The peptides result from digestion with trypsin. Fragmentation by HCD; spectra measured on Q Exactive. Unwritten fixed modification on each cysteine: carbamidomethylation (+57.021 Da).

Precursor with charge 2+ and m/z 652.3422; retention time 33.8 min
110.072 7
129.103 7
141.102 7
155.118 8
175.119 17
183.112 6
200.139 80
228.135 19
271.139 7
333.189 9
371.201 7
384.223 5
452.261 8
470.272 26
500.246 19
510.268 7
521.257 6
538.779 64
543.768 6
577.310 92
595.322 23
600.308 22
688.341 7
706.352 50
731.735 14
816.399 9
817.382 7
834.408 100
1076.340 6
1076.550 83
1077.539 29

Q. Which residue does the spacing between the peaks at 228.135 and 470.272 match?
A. The spacing comes out at 242.137. That corresponds to lysine (K) with a diglycine remnant of ubiquitin, residue mass 242.138.

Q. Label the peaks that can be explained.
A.
y7	834.408
y5	577.310
y8	1076.550
a2	200.139
y8++	538.779
y6	706.352
b3	470.272
y9++	595.322
int(K[GG]QE)	500.246
b2	228.135
y1	175.119
y7-H2O	816.399
y3	333.189
b3-H2O	452.261
y6-H2O	688.341
y7-NH3	817.382
b8-NH3++	521.257

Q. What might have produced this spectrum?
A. {"NIK[GG]QEPFSAR": "almost certain"}

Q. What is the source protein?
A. Sterol O-acyltransferase 1 (Soat1, Q61263), residues 341 to 350.